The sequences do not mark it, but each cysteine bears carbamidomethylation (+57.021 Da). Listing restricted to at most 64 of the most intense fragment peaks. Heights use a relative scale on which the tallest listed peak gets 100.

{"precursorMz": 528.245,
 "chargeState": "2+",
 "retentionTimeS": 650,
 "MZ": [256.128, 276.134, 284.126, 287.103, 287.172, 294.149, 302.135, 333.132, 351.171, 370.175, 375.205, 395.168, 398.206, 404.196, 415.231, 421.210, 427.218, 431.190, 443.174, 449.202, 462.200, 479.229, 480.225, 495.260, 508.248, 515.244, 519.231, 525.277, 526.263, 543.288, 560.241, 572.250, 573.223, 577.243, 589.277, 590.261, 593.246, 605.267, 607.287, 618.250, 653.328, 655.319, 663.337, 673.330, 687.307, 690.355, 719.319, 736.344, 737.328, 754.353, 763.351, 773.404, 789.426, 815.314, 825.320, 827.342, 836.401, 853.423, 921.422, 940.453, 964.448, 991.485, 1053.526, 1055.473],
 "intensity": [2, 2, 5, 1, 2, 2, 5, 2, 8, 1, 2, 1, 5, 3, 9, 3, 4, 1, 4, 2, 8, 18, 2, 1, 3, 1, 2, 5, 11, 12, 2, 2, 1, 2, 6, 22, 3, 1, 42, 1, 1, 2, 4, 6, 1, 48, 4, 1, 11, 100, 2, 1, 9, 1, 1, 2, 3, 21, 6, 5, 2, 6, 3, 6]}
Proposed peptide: N(deam)SVFQQGM(ox)K
Confidence: 0.99
Mods: deamidation on N1 and oxidation on M8
Elemental formula: C44H70N12O16S
Intensity explained: 77%
Bonds covered: 7 of 8
Order not shown by the fragments: M8-K9
Annotation:
y(6)+: 754.353
y(6)-CH4SO+: 690.355
y(5)+: 607.287
y(5)-NH3+: 590.261
y(7)+: 853.423
y(4)+: 479.229
y(5)-CH4SO+: 543.288
y(6)-NH3+: 737.328
y(7)-CH4SO+: 789.426
y(4)-CH4SO+: 415.231
y(3)+: 351.171
y(4)-NH3+: 462.200
b(3)-H2O+: 284.126
b(3)+: 302.135
y(8)+: 940.453
y(7)++: 427.218
a(4)+: 421.210
int(FQQ): 404.196
y(7)-NH3+: 836.401
b(4)+: 449.202
y(3)-CH4SO+: 287.172
y(2)+: 294.149
precursor-H2O++: 519.231
b(5)-NH3+: 560.241
int(VFQ): 375.205
int(FQ): 276.134
b(6)-H2O+: 687.307
b(4)-H2O+: 431.190

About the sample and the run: Species sampled: Mus musculus. Experimental condition: extract: BONCAT-labelled protein enrichment (DBCO beads). Enzyme used for proteolysis: trypsin. Acquisition instrument: timsTOF Pro.